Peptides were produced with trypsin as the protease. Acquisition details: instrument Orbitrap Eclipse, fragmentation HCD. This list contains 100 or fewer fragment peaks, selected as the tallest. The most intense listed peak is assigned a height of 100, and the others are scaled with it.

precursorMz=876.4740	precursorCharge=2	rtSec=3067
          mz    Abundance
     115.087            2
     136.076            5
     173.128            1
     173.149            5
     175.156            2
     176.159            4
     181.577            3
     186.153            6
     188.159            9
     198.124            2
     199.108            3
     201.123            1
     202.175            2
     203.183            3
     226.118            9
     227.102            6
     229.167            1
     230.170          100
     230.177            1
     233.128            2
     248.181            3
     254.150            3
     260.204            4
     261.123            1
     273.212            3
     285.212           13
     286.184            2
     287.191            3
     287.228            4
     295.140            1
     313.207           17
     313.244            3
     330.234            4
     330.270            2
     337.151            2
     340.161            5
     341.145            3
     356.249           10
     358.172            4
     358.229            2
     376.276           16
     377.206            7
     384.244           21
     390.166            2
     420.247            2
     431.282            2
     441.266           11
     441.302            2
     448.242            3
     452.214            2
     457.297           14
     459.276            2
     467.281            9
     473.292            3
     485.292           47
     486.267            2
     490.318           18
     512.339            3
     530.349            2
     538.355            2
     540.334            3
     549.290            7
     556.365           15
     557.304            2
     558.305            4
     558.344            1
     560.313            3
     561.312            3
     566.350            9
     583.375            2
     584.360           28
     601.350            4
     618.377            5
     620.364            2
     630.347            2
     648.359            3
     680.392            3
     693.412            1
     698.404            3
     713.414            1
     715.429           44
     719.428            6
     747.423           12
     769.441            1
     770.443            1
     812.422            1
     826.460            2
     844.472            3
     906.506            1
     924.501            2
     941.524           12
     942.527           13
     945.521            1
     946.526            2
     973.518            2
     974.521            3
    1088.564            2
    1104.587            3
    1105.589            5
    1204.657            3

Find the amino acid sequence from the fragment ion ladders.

Precursor m/z 876.4740, charge 2+, neutral mass 1750.933 Da.

y ions read from the C-terminal end; the starting point is water plus a proton (19.018):
y1 376.276: +357.258 = K(+229.16)
y2 490.318: +114.042 = N
y3 618.377: +128.059 = Q
y4 715.429: +97.052 = P
y5 844.472: +129.043 = E
y6 941.524: +97.052 = P
y7 1104.587: +163.063 = Y
From the final y ion to the full peptide (MH+): 647.35 = residues not identified by this step

b ladder (N-terminus first), start = proton (1.007):
b1 377.206: +376.199 = M(+15.99) with the terminal +229.16
b2 448.242: +71.036 = A
b3 549.290: +101.048 = T
b4 648.359: +99.069 = V

The sequence assigned to this spectrum is [TMT6plex]-M[Oxidation]ATVYPEPQNK[TMT6plex], and its computed mass is 1750.933 Da.

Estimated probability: 99%
Ions assigned:
intact tag: 230.170
b3-CH4SO: 485.292
y4: 715.429
b4-CH4SO: 584.360
b2-CH4SO: 384.244
y2: 490.318
y1: 376.276
y6 iso1: 942.527
b5-CH4SO: 747.423
y6: 941.524
b3: 549.290
b1: 377.206
int PQN: 340.161
immonium Y: 136.076
y3: 618.377
y3-NH3: 601.350
b2: 448.242
y5: 844.472
y4-NH3: 698.404
b4: 648.359
y2-NH3: 473.292
y7: 1104.587
b7-CH4SO: 973.518
int YPE: 390.166
y6-NH3: 924.501
int PEPQ: 452.214
a4: 620.364
y5-H2O: 826.460
b4-H2O: 630.347
a2: 420.247